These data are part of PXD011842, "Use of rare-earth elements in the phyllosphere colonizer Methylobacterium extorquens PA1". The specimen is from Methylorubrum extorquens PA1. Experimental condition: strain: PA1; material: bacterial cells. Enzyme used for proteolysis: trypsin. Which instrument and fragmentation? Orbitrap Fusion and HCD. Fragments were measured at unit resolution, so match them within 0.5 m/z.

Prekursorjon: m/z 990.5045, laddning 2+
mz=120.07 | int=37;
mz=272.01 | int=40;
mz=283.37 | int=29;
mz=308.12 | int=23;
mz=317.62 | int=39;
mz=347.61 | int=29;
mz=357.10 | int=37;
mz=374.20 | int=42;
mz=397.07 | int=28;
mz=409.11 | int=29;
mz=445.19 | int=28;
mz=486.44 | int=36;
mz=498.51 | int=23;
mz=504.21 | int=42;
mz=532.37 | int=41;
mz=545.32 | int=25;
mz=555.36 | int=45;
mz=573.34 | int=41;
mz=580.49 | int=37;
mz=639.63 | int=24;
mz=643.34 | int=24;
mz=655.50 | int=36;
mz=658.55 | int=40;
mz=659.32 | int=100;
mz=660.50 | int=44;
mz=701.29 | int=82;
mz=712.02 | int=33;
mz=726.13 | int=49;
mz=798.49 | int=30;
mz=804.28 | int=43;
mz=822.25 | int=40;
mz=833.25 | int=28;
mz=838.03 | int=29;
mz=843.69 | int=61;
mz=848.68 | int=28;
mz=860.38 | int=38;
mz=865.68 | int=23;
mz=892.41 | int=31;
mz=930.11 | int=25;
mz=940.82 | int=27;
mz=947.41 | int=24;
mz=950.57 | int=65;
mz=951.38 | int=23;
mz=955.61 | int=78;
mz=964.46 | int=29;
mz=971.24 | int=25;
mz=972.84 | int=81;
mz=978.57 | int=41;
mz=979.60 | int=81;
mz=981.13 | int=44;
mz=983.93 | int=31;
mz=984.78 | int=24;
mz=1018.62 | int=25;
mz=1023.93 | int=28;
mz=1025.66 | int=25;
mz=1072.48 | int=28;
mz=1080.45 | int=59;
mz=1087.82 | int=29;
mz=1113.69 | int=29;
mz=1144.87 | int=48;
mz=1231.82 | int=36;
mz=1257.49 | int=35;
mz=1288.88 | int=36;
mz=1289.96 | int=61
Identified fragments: 374.20 -> y4, 445.19 -> y5, 659.32 -> y7, 843.69 -> y9, 1087.82 -> y11, 1144.87 -> y12, 1231.82 -> y13, 1288.88 -> y14, 798.49 -> y16^2, 272.01 -> b3, 532.37 -> b5, 120.07 -> imm. F, 660.50 -> y7 M+1
Best candidate: VGDLFC[+57.0215]GSGPFALTLAAGAR
Certainty: 99%
Alternative assignments: -
Chemical formula: C88H138N24O26S | Mass error: +0.5 ppm | Share of listed intensity explained: 23% | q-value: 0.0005 | Observed mass: 1978.994 Da | Residues whose order the peaks leave open: V1-D3, P10-F11, A12-L13, T14-L15, A17-R20